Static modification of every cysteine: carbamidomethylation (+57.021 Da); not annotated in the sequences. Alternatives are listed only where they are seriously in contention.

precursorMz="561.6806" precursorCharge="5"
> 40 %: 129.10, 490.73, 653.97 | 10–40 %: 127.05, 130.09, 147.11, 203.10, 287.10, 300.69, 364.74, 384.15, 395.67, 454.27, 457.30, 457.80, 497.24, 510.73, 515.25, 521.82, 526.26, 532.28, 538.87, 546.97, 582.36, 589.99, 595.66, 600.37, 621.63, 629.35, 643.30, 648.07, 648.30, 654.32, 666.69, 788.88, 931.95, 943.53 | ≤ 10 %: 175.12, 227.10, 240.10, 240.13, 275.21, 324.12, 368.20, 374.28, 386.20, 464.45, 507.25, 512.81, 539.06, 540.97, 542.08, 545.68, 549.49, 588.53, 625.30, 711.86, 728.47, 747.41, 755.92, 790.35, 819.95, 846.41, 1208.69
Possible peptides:
#1 KQEEQM[Oxidation]ETEQQNKDEGKKPEVKK (very high, 99%)
Calculated mass: 2803.3658 Da | Precursor mass error: +0.3 ppm | Protein match: PC4 and SFRS1-interacting protein (PSIP1, O75475) | Position in protein: 317-339 | Order not fixed by the main ion series: K1-E3, E9-D14, G16-K17, P19-E20
Matched peaks: 129.10 y1-H2O; 600.37 y5; 147.11 y1; 515.25 b4; 643.30 b5; 130.09 y1-NH3; 457.80 y8++ iso1; 510.73 b8++; 457.30 y8++; 629.35 y16+++; 454.27 int. KPEV; 595.66 y15+++; 521.82 y9++; 582.36 y5-H2O; 395.67 b6++; 364.74 y6++; 300.69 y5++; 497.24 b4-H2O; 386.20 b3; 240.13 b2-NH3; 819.95 y14-NH3++; 368.20 b3-H2O; 374.28 y3; 790.35 b6; 625.30 b5-H2O; 755.92 y13-NH3++; 275.21 y2; 512.81 y9-H2O++; 728.47 y6

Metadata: organism=Homo sapiens. Sample details: clinical group: histologically normal; time: fetal; material: gut; extract: basic reversed-phase peptide fractionation; method: basic reversed-phase fractionation, LTQ Orbitrap Elite; fraction: 01. Cleavage enzyme: trypsin. The method of fragmentation was HCD.